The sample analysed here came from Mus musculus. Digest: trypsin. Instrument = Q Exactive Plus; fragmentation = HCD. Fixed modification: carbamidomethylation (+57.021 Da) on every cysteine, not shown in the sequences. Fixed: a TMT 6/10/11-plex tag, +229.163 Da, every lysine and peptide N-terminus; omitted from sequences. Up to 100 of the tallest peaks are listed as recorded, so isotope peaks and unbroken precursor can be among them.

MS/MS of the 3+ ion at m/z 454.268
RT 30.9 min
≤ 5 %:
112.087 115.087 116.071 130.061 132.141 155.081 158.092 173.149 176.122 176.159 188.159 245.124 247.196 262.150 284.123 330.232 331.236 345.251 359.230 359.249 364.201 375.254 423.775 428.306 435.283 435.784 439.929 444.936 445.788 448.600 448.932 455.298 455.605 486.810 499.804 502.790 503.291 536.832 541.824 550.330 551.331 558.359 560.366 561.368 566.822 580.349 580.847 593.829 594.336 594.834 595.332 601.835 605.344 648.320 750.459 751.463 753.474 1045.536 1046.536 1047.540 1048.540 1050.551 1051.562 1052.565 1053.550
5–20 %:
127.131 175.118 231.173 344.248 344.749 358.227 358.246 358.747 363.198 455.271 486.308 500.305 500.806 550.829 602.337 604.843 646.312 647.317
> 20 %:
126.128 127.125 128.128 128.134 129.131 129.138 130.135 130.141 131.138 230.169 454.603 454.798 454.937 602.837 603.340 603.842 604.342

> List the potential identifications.
QKPGETSR - confident, 99%

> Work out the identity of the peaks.
immonium R-NH3 (112.087), reporter (126.128), reporter (127.125), reporter (127.131), reporter (128.128), reporter (128.134), reporter (129.131), reporter (129.138), reporter (130.135), reporter (130.141), reporter (131.138), reporter 13C (132.141), y1-NH3 (158.092), y1 (175.118), y1 13C (176.122), intact tag (230.169), intact tag 13C (231.173), y2-NH3 (245.124), y2 (262.150), int PGE (284.123), a1 (330.232), b1 (358.227), b2++ (358.246), b1 13C (359.230), y3 (363.198), y3 13C (364.201), b4++ (435.283), b4++ 13C (435.784), b5++ (499.804), b6++ (550.330), y6 (646.312)